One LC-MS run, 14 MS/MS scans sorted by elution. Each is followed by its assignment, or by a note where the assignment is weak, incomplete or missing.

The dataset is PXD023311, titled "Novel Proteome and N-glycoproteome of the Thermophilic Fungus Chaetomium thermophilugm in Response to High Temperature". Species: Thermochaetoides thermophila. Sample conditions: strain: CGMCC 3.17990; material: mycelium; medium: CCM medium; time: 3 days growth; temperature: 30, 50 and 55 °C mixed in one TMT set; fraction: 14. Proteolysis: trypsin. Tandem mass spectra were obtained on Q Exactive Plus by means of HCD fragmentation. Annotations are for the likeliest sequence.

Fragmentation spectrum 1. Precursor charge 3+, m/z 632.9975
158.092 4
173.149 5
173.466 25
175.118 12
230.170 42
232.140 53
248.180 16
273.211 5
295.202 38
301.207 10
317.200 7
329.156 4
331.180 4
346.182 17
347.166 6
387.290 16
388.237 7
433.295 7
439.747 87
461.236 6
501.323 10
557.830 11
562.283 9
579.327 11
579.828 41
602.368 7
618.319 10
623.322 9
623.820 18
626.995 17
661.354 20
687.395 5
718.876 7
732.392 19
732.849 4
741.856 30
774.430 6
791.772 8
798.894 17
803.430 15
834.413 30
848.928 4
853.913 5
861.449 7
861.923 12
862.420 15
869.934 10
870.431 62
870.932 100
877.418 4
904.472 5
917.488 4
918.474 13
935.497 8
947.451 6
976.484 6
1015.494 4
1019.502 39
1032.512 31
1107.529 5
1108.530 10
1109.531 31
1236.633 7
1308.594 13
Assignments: nothing assigned
Top hit: no peptide assigned

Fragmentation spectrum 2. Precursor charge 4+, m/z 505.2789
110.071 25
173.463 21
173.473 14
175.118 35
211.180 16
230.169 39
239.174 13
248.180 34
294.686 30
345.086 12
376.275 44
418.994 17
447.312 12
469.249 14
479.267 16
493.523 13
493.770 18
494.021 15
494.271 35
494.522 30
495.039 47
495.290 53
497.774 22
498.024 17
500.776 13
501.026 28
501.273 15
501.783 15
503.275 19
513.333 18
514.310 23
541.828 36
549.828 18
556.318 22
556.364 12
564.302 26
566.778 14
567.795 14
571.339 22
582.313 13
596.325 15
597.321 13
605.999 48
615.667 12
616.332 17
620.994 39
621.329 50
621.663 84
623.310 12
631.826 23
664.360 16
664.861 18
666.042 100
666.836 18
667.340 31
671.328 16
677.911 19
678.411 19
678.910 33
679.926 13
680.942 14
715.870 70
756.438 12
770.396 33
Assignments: nothing assigned
Top hit: unknown

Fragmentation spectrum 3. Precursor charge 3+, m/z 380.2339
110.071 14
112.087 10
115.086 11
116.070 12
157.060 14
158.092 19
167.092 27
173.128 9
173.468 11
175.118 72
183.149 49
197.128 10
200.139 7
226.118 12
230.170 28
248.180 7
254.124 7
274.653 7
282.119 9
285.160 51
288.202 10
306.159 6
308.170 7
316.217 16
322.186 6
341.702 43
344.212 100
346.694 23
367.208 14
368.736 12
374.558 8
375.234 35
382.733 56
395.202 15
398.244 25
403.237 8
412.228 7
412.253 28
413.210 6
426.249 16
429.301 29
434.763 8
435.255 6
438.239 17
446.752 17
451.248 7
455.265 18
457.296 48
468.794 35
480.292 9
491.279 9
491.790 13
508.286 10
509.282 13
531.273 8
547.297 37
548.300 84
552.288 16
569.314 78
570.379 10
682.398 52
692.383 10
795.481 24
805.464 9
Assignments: y1+ (175.118) | y2+ (288.202) | y3+ (375.234) | y4+ (569.314) | y4++ (285.160) | y5+ (682.398) | y5++ (341.702) | y6+ (795.481) | y6++ (398.244) | b1+ (344.212) | b2+ (457.296) | b3+ (570.379) | b4++ (382.733) | b5++ (426.249) | y1-NH3+ (158.092) | y4-NH3+ (552.288) | a1+ (316.217) | a2+ (429.301) | parent-NH3+++ (374.558) | internal H[Carbamidomethyl]S-CO (254.124) | internal H[Carbamidomethyl]S (282.119) | internal LH[Carbamidomethyl] (308.170) | internal LH[Carbamidomethyl]S (395.202) | internal LLH[Carbamidomethyl]S (508.286) | Imm-H (110.071) | Imm-R-NH3 (112.087) | cleaved tag (230.170)
Top hit: [TMT6plex]-NLLH[Carbamidomethyl]SIR - 0.90
PTMs: a TMT 6/10/11-plex tag on the N-terminus and carbamidomethylation on H4; Cleavages seen: 6 of 6; Source protein: fumarate hydratase (CTHT_0012530, G0S168); Residues: 445-451; Order not shown by the fragments: none

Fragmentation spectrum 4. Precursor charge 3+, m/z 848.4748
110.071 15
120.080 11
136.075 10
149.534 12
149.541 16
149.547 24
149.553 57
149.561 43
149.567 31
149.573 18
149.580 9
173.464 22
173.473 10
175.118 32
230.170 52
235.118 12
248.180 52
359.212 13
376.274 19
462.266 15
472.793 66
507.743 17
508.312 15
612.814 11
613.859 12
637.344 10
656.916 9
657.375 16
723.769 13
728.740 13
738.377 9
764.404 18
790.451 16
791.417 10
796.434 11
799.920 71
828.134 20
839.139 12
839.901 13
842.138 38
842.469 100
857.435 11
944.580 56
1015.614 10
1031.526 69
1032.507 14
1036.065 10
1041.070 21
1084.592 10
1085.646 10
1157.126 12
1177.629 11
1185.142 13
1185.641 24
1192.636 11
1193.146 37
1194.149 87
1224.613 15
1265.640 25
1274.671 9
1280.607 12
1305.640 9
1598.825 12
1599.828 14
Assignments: nothing assigned
Top hit: unassigned

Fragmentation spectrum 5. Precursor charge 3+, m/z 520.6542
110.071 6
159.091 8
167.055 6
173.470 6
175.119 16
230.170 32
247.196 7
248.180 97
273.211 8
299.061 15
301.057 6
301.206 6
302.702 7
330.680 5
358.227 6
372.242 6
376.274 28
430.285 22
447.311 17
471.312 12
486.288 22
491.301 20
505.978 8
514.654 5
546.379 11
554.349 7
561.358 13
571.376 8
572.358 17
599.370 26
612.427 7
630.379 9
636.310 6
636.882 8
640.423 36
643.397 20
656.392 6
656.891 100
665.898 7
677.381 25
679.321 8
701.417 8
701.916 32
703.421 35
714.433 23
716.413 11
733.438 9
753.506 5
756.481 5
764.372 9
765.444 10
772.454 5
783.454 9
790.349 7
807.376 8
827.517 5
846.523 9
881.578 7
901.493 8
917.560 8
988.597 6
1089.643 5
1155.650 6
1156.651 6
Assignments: y1+ (175.119) | y5++ (430.285) | y6+ (988.597) | y7+ (1089.643) | b2+ (471.312) | b3+ (572.358) | b7++ (636.882) | y6-NH3++ (486.288) | b3-H2O+ (554.349) | parent-H2O+++ (514.654) | cleaved tag (230.170)
Top hit: [TMT6plex]-LQTEVK[TMT6plex]N[Deamidated]LR - 0.55

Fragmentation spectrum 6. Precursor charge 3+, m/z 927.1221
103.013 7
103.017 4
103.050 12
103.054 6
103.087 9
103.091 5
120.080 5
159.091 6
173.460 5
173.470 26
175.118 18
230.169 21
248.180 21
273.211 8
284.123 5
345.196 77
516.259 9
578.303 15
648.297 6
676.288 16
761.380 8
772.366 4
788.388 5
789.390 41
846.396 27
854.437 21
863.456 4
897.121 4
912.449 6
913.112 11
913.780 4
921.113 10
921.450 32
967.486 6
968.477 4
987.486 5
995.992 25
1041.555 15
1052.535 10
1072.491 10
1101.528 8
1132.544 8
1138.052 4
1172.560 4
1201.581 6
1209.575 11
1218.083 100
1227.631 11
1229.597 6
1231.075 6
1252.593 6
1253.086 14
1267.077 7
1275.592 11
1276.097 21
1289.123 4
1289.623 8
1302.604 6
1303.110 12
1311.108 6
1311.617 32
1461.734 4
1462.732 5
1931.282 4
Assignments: y1+ (175.118) | y5+ (578.303) | y14++ (854.437) | y16++ (967.486) | y18++ (1052.535) | y19++ (1132.544) | y21++ (1218.083) | b1+ (345.196) | b3+ (516.259) | b4+ (676.288) | b6+ (846.396) | b8+ (1072.491) | b15++ (995.992) | b17++ (1101.528) | b20++ (1229.597) | b21++ (1303.110) | y7-NH3+ (772.366) | y9-NH3+ (1041.555) | y10-NH3+ (1227.631) | y12-NH3+ (1461.734) | y21-NH3++ (1209.575) | a4+ (648.297) | parent-H2O+++ (921.113) | parent-NH3+++ (921.450) | internal GPE (284.123) | Imm-F (120.080) | Imm-W (159.091) | cleaved tag (230.169) | y12-NH3+ M+1 (1462.732)
Top hit: [TMT6plex]-N[Deamidated]GNC[Carbamidomethyl]IGPETQSFWLRPNAQGFR - 0.90
PTMs: a TMT 6/10/11-plex tag on the N-terminus, deamidation on N1 and carbamidomethylation on C4; Cleavages seen: 9 of 21; Source protein: beta-glucosidase (CTHT_0070390, G0SHK8); Residues: 337-358; Order not shown by the fragments: G2-N3, I5-G6, P7-E8, T9-R15, P16-N17, A18-G20

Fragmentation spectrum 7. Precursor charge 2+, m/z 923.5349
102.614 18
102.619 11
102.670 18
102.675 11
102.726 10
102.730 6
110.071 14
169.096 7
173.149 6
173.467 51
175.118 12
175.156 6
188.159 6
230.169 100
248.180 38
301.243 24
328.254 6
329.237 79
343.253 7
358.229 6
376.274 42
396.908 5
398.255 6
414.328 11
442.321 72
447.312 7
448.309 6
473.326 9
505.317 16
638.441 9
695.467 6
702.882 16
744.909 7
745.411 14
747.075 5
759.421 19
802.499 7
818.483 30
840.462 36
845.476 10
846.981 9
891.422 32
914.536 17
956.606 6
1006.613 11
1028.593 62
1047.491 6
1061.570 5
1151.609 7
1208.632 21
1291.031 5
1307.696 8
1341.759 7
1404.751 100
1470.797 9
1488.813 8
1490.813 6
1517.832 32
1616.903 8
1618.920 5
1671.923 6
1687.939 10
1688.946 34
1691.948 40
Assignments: y1+ (376.274) | y2+ (505.317) | y5+ (818.483) | y8+ (1151.609) | y9+ (1208.632) | y10+ (1307.696) | y11+ (1404.751) | y11++ (702.882) | y12+ (1517.832) | y12++ (759.421) | b1+ (329.237) | b2+ (442.321) | b4+ (638.441) | b5+ (695.467) | b8+ (1028.593) | b11+ (1341.759) | b12+ (1470.797) | a1+ (301.243) | a2+ (414.328) | parent-H2O++ (914.536) | cleaved tag (230.169)
Top hit: [TMT6plex]-VLPVGPVDAIEEK[TMT6plex] plus a sodium ion in place of a proton (+21.982 Da), site not determined - 0.90
Source protein: Malate dehydrogenase (CTHT_0032190, G0S4Z3); Residues: 298-310

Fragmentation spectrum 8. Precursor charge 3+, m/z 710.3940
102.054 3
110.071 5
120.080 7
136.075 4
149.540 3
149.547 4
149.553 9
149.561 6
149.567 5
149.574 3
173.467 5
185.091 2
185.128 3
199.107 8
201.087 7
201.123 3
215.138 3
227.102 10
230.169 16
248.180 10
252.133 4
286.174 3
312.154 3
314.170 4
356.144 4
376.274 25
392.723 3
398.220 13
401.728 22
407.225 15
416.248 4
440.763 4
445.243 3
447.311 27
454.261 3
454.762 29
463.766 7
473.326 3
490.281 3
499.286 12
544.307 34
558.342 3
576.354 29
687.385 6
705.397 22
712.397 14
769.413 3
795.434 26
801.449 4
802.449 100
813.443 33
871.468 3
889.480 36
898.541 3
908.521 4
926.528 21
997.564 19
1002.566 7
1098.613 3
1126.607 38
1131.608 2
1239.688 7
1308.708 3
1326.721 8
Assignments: y1+ (376.274) | y2+ (447.311) | y3+ (576.354) | y4+ (705.397) | y5+ (802.449) | y5++ (401.728) | y6+ (889.480) | y6++ (445.243) | y7+ (1002.566) | y8+ (1131.608) | b1+ (416.248) | b2+ (544.307) | b4+ (712.397) | b5+ (813.443) | b6+ (926.528) | b7+ (997.564) | b8+ (1126.607) | b9+ (1239.688) | b10+ (1326.721) | y3-H2O+ (558.342) | y4-H2O+ (687.385) | y5-H2O++ (392.723) | y6-H2O+ (871.468) | b5-H2O+ (795.434) | b6-H2O+ (908.521) | b10-H2O+ (1308.708) | a8+ (1098.613) | internal SP (185.091) | internal LA (185.128) | internal PE-CO (199.107) | internal AE (201.087) | internal LS (201.123) | internal TL (215.138) | internal PE (227.102) | internal ATL (286.174) | internal LAE (314.170) | internal PEE (356.144) | internal PATLA (454.261) | Imm-E (102.054) | cleaved tag (230.169)
Top hit: [TMT6plex]-WQPATLAELSPEEAK[TMT6plex] with an M+1 precursor - 0.99
PTMs: a TMT 6/10/11-plex tag on the N-terminus and a TMT 6/10/11-plex tag on K15; Cleavages seen: 13 of 14; Source protein: 3-hydroxyisobutyryl-CoA hydrolase (CTHT_0061360, G0SFA5); Residues: 409-423; Order not shown by the fragments: P3-A4

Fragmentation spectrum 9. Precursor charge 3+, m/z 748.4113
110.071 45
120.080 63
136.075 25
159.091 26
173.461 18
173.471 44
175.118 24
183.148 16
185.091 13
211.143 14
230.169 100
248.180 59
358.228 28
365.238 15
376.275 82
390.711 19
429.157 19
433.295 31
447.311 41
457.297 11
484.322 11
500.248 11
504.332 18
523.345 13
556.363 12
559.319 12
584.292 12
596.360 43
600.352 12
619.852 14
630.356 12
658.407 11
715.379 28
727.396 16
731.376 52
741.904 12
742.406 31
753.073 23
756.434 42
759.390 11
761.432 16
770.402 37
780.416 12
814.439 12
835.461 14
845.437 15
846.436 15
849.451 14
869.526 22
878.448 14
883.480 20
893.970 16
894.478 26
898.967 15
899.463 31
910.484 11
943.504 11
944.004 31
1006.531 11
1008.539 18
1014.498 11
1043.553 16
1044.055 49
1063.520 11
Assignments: y1+ (376.275) | y2+ (447.311) | y5+ (761.432) | y14++ (893.970) | y15++ (943.504) | b1+ (358.228) | b2+ (457.297) | b3+ (556.363) | b7+ (1006.531) | parent-H2O+++ (742.406) | Imm-Y (136.075) | cleaved tag (230.169) | y14++ M+1 (894.478)
Top hit: [TMT6plex]-QVVYASEILIDQADAK[TMT6plex] with a sodium ion in place of a proton (+21.982 Da) (unlocalised) - 0.90
Source protein: glutamate--tRNA ligase (CTHT_0024950, G0S5P0); Residues: 472-487

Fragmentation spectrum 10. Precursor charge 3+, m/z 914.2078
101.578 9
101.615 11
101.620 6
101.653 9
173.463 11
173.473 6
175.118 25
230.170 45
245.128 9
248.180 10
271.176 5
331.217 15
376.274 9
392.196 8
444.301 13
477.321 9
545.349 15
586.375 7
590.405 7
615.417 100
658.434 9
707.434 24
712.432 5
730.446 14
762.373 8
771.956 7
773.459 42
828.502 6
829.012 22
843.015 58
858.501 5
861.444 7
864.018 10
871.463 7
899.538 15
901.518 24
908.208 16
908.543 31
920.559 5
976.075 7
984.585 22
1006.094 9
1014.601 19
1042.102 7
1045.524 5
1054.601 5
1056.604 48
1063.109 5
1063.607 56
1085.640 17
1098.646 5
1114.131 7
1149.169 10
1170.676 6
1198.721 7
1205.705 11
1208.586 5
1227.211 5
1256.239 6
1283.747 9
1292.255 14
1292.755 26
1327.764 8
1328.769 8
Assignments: y1+ (175.118) | y5+ (615.417) | y6+ (730.446) | y8+ (858.501) | y10+ (1056.604) | y11++ (707.434) | y12++ (771.956) | y13++ (828.502) | y14++ (864.018) | y15++ (920.559) | y16++ (984.585) | y17++ (1042.102) | y18++ (1098.646) | y19++ (1149.169) | y20++ (1205.705) | b1+ (331.217) | b2+ (444.301) | b3+ (545.349) | b4+ (658.434) | b5+ (773.459) | b6+ (901.518) | b7+ (1014.601) | b8+ (1085.640) | b9+ (1198.721) | b10+ (1327.764) | b11++ (843.015) | b15++ (1006.094) | b16++ (1063.607) | b17++ (1114.131) | b18++ (1170.676) | b19++ (1227.211) | b20++ (1283.747) | y2-NH3+ (271.176) | y6-H2O+ (712.432) | y16-NH3++ (976.075) | b16-H2O++ (1054.601) | parent-H2O+++ (908.208) | parent-NH3+++ (908.543) | cleaved tag (230.170) | b10+ M+1 (1328.769)
Top hit: [TMT6plex]-TLTLDQLALEK[TMT6plex]PTGAN[Deamidated]TLLLR - 0.99
PTMs: a TMT 6/10/11-plex tag on the N-terminus, a TMT 6/10/11-plex tag on K11 and deamidation on N16; Cleavages seen: 18 of 20; Source protein: Ribosomal protein L18-like protein (CTHT_0045230, G0S9B5); Residues: 148-168; Order not shown by the fragments: P12-T13, G14-A15

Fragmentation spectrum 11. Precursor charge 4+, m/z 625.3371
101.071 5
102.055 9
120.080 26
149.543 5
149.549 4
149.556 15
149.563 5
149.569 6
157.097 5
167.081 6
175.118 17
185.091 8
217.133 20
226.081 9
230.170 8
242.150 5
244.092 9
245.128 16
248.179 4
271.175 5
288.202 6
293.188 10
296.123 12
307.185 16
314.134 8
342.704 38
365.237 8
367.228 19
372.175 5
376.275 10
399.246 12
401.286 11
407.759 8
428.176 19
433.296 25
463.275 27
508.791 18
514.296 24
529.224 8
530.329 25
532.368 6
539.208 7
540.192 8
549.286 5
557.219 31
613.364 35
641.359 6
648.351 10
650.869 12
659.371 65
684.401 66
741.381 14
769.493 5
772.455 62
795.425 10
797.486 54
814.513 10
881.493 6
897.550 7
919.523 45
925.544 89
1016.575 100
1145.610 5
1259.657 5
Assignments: y1+ (175.118) | y2+ (288.202) | y3+ (401.286) | y4+ (530.329) | y5+ (659.371) | y6+ (772.455) | y7+ (919.523) | y8+ (1016.575) | y8++ (508.791) | y9+ (1145.610) | y10+ (1259.657) | b1+ (367.228) | b2+ (514.296) | b3+ (613.364) | b3++ (307.185) | b4+ (684.401) | b4++ (342.704) | b5+ (797.486) | b5++ (399.246) | b6+ (925.544) | b6++ (463.275) | b11++ (741.381) | y2-NH3+ (271.175) | y5-H2O+ (641.359) | a5+ (769.493) | a6+ (897.550) | internal PS-CO (157.097) | internal PS-H2O (167.081) | internal PS (185.091) | internal PF-CO (217.133) | internal EN-H2O (226.081) | internal LQ (242.150) | internal EN (244.092) | internal PF (245.128) | internal PSE-H2O (296.123) | internal PSE (314.134) | internal IEE (372.175) | internal PSEN (428.176) | internal PSENE (557.219) | Imm-Q (101.071) | Imm-E (102.055) | Imm-F (120.080) | cleaved tag (230.170)
Top hit: [TMT6plex]-HFVALQPSENEPFIEEIIR with an M+1 precursor - 0.99
PTMs: a TMT 6/10/11-plex tag on the N-terminus; Cleavages seen: 16 of 18; Source protein: Exportin-1 C-terminal domain-containing protein (CTHT_0002400, G0RZB7); Residues: 561-579; Order not shown by the fragments: P7-E9

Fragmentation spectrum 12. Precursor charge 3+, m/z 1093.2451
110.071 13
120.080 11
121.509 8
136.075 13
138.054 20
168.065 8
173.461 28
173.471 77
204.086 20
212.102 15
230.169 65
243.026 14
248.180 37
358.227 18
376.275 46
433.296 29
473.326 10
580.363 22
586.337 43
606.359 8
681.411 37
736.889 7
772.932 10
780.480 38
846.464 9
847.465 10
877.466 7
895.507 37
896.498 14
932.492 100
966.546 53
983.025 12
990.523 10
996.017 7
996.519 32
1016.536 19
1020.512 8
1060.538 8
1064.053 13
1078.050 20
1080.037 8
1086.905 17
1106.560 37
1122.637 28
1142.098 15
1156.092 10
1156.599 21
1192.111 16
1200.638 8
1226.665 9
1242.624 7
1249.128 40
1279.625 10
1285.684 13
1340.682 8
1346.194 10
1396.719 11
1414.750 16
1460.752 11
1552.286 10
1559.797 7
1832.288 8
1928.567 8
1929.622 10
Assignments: y1+ (376.275) | y2+ (433.296) | y3+ (580.363) | y4+ (681.411) | y5+ (780.480) | y6+ (895.507) | y7+ (966.546) | y9+ (1122.637) | y10+ (1285.684) | y20++ (1200.638) | y22++ (1346.194) | b1+ (358.227) | b3+ (586.337) | b5+ (877.466) | b11++ (772.932) | b12++ (846.464) | b14++ (932.492) | b15++ (996.519) | b16++ (1078.050) | b17++ (1106.560) | b18++ (1156.092) | b20++ (1249.128) | y11-NH3+ (1396.719) | b6-NH3+ (1016.536) | b8-NH3+ (1226.665) | b22-NH3++ (1340.682) | parent-H2O+++ (1086.905) | Imm-F (120.080) | Imm-Y (136.075) | cleaved tag (230.169) | b18++ M+1 (1156.599)
Top hit: [TMT6plex]-QLDQYRPLSLTFGDQYGVADVTFGK[TMT6plex] with an M+1 precursor - 0.99
PTMs: a TMT 6/10/11-plex tag on the N-terminus and a TMT 6/10/11-plex tag on K25; Cleavages seen: 16 of 24; Source protein: Exosome complex component RRP45 (CTHT_0027490, G0S755); Residues: 29-53; Order not shown by the fragments: L2-D3, Q4-Y5, R6-T11, G13-D14

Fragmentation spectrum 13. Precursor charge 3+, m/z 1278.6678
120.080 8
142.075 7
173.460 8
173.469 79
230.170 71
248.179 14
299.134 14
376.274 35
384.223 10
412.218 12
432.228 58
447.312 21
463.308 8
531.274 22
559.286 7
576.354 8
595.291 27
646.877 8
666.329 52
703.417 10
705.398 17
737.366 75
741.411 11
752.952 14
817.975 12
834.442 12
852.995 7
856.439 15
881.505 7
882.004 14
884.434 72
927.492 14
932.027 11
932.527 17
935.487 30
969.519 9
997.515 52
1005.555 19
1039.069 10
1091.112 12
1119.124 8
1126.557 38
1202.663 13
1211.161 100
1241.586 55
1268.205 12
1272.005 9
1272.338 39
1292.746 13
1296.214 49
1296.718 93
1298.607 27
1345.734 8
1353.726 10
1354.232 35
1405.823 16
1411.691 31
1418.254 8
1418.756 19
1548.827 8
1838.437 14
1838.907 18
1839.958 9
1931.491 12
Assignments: y1+ (376.274) | y2+ (447.312) | y3+ (576.354) | y4+ (705.398) | y5+ (834.442) | y6+ (935.487) | y7+ (1292.746) | y7++ (646.877) | y8+ (1405.823) | y8++ (703.417) | y9++ (752.952) | y11++ (852.995) | y12++ (881.505) | y13++ (932.027) | y14++ (1005.555) | y17++ (1119.124) | y19++ (1211.161) | y21++ (1296.214) | y22++ (1353.726) | y23++ (1418.254) | b2+ (432.228) | b3+ (595.291) | b4+ (666.329) | b5+ (737.366) | b6+ (884.434) | b7+ (997.515) | b8+ (1126.557) | b9+ (1241.586) | b10+ (1298.607) | b11+ (1411.691) | y19-NH3++ (1202.663) | a6+ (856.439) | a7+ (969.519) | parent-H2O+++ (1272.005) | parent-NH3+++ (1272.338) | internal PSGG (299.134) | internal PSGGL (412.218) | internal PSGGLF (559.286) | Imm-F (120.080) | cleaved tag (230.170) | y12++ M+1 (882.004) | y13++ M+1 (932.527) | y21++ M+1 (1296.718) | y22++ M+1 (1354.232) | y23++ M+1 (1418.756)
Top hit: [TMT6plex]-SDYAAFIEN[Deamidated]GIPSGGLFTGAEVLK[TMT6plex]TEEEAK[TMT6plex] with an M+2 precursor - 0.90
PTMs: a TMT 6/10/11-plex tag on the N-terminus, deamidation on N9, a TMT 6/10/11-plex tag on K24 and a TMT 6/10/11-plex tag on K30; Cleavages seen: 24 of 29; Source protein: Peptide hydrolase (CTHT_0000910, G0RYX4); Residues: 388-417; Order not shown by the fragments: S1-D2, P12-S13, G14-L16, A20-E21

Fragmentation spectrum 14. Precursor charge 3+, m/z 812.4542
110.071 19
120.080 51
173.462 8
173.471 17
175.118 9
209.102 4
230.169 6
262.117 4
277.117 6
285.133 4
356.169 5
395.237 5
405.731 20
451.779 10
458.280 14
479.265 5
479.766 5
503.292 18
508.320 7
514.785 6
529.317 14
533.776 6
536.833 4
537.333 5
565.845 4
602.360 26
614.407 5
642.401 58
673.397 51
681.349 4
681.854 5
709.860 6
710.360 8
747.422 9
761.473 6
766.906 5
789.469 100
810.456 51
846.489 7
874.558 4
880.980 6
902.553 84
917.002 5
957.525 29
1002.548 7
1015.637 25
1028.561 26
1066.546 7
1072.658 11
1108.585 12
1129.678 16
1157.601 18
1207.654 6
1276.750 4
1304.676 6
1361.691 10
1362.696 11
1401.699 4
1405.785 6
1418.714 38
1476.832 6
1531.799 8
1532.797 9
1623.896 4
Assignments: y1+ (175.118) | y4+ (503.292) | y5+ (602.360) | y6+ (673.397) | y7+ (810.456) | y7++ (405.731) | y8+ (957.525) | y8++ (479.265) | y9+ (1028.561) | y9++ (514.785) | y10+ (1157.601) | y11+ (1304.676) | y12+ (1361.691) | y12++ (681.349) | y13+ (1418.714) | y13++ (709.860) | y14+ (1531.799) | b2+ (458.280) | b3+ (529.317) | b4+ (642.401) | b5+ (789.469) | b6+ (902.553) | b7+ (1015.637) | b8+ (1072.658) | b9+ (1129.678) | b10+ (1276.750) | b11+ (1405.785) | b12+ (1476.832) | b13+ (1623.896) | b14++ (880.980) | y13-NH3+ (1401.699) | a4+ (614.407) | a5+ (761.473) | a6+ (874.558) | internal HA (209.102) | internal GGF (262.117) | internal FE (277.117) | internal FH (285.133) | internal AFH (356.169) | Imm-H (110.071) | Imm-F (120.080) | cleaved tag (230.169) | y8++ M+1 (479.766) | y12++ M+1 (681.854) | y13++ M+1 (710.360) | y12+ M+1 (1362.696) | y14+ M+1 (1532.797)
Top hit: [TMT6plex]-LDALFLIGGFEAFHAVSQLR with an M+2 precursor - 0.99
PTMs: a TMT 6/10/11-plex tag on the N-terminus; Cleavages seen: 16 of 19; Source protein: ATP-dependent 6-phosphofructokinase (CTHT_0014530, G0S1R4); Residues: 644-663; Order not shown by the fragments: L1-D2, S17-L19